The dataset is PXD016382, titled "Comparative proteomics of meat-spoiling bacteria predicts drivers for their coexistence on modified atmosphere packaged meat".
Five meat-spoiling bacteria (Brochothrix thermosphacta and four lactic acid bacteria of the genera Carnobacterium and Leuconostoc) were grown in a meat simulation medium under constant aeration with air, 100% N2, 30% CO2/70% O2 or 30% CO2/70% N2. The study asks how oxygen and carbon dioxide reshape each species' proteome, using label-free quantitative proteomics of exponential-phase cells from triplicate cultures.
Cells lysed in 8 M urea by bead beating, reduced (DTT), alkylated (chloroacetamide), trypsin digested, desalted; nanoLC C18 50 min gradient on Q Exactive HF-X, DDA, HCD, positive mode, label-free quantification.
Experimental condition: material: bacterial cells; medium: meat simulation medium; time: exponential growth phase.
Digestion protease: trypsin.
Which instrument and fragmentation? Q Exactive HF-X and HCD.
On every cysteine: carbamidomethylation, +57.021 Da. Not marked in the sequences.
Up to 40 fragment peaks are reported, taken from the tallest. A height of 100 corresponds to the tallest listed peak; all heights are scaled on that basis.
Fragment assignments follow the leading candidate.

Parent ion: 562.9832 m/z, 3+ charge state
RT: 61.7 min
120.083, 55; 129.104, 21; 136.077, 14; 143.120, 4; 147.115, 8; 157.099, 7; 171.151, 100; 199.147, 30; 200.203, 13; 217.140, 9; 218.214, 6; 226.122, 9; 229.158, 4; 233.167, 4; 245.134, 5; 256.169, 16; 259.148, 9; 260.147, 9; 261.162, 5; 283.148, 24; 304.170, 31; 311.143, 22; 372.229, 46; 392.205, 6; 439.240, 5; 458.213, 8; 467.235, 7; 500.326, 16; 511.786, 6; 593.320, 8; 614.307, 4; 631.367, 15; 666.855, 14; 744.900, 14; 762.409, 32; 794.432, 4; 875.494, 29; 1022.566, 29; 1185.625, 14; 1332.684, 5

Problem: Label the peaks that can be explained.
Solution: 171.151: a2+ | 120.083: immonium F | 372.229: y3+ | 762.409: y6+ | 304.170: int. GVF | 199.147: b2+ | 1022.566: y8+ | 875.494: y7+ | 283.148: int. FY-CO | 311.143: int. FY | 129.104: y1-H2O+ | 256.169: b3+ | 500.326: y4+ | 631.367: y5+ | 1185.625: y9+ | 136.077: immonium Y | 744.900: y12++ | 666.855: y10++ | 226.122: int. PQ | 217.140: int. LM-CO | 260.147: int. MK | 147.115: y1+ | 458.213: int. FYF | 593.320: y9++ | 157.099: int. VG | 467.235: int. GVFY | 392.205: int. FLM | 511.786: y8++ | 261.162: int. FL | 245.134: int. LM | 233.167: int. FL-CO | 794.432: y13++

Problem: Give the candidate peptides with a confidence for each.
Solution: VVGVFYFLMMKPQK 99%

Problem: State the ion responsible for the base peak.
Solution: That's a2+ at m/z 171.151, in other words the first 2 residues (VV), charge 1+, minus CO.

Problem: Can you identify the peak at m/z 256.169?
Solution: m/z 256.169 is due to b3+, that is, the first 3 residues (VVG), charge 1+.

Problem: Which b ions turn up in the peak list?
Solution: b2 and b3.

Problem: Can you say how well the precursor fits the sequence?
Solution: That is an error of +14.2 ppm, since the calculated m/z is 562.9752.